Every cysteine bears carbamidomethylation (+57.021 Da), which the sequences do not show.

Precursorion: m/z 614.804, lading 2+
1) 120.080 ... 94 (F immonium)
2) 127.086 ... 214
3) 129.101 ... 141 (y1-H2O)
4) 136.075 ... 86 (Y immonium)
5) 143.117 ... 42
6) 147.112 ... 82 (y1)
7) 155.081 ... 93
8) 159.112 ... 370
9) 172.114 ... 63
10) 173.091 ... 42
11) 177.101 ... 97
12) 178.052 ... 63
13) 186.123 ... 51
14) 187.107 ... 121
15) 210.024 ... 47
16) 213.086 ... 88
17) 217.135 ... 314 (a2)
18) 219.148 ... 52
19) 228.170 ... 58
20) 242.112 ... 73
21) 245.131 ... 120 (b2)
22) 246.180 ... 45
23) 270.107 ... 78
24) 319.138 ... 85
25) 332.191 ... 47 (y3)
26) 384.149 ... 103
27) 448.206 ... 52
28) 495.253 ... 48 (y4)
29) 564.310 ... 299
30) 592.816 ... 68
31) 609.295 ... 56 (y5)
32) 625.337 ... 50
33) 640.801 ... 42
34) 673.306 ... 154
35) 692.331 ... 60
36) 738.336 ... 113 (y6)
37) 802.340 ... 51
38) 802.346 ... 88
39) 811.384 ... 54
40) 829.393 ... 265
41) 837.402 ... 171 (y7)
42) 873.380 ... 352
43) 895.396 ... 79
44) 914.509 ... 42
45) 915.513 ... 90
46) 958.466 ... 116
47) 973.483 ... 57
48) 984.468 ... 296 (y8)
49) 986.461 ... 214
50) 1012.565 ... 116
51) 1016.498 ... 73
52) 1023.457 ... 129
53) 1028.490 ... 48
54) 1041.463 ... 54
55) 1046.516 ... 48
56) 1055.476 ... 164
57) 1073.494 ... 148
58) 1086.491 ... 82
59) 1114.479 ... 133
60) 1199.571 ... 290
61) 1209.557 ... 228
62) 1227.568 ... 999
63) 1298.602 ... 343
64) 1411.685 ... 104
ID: MLFVENYGQK
Probability: 0.98
Lower-ranked matches: -
Elemental formula: C56H85N13O16S
Theoretical neutral mass: 1227.5958 Da
Intensity explained: 19%
Source protein: Polycomb protein Suz12 (Suz12, Q80U70)
Protein positions: 639-648
Residues the ladder does not order: M1-L2, G8-Q9

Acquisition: The analysed material came from Mus musculus. Sample details: strain: EGFP-SSC cell line; material: spermatogonial stem cell lysate; treatment: H3S10ph peptide bait; time: 48 h differentiation co-culture; extract: biotin-streptavidin peptide pull-down, on-bead digest. The peptides result from digestion with trypsin. Mass spectrometer: Orbitrap Fusion Lumos. The software merged each recognised isotope cluster into one peak at charge 1.